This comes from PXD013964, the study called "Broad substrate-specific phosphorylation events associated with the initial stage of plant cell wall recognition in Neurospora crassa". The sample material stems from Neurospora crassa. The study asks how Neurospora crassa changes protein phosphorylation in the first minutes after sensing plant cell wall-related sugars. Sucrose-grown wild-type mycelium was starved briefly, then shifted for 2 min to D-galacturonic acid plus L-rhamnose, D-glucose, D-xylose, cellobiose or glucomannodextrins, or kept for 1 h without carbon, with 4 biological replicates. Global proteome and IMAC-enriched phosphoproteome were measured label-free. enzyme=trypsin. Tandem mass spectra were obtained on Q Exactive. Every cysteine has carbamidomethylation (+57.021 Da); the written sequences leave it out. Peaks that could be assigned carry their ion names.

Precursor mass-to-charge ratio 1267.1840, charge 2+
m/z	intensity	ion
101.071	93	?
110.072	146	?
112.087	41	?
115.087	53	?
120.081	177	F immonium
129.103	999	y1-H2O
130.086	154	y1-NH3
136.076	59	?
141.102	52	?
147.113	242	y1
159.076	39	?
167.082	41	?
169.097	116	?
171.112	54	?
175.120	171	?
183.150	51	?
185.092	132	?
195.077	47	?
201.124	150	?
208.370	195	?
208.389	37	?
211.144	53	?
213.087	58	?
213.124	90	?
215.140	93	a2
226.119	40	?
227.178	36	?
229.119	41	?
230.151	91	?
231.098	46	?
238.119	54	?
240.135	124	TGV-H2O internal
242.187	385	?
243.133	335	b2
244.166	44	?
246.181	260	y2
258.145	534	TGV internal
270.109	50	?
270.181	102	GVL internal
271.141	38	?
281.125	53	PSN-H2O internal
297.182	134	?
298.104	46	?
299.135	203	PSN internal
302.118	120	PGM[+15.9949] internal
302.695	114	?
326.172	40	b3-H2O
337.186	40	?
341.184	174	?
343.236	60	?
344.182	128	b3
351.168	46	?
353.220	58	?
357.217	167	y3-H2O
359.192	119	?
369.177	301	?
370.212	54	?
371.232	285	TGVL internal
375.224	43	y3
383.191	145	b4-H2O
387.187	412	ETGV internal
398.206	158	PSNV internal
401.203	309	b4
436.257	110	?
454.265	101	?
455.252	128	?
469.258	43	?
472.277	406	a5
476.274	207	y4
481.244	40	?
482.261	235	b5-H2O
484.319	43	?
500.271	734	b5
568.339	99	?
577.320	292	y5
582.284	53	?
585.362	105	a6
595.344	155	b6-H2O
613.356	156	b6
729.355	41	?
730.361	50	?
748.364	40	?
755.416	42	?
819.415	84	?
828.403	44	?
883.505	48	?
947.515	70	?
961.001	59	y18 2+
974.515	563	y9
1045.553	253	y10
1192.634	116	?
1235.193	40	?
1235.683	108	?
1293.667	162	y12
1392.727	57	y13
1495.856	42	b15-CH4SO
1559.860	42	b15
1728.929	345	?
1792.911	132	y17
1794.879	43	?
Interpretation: IETGVLKPGM[+15.9949]VVTFAPSNVTTEVK - almost certain
Mods: oxidation on M10
Chemical formula: C113H189N27O36S
Bond coverage: 15 of 23
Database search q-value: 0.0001
Protein match: Elongation factor 1-alpha (tef-1, Q01372)
Position in protein: 266-289
Organism: Neurospora crassa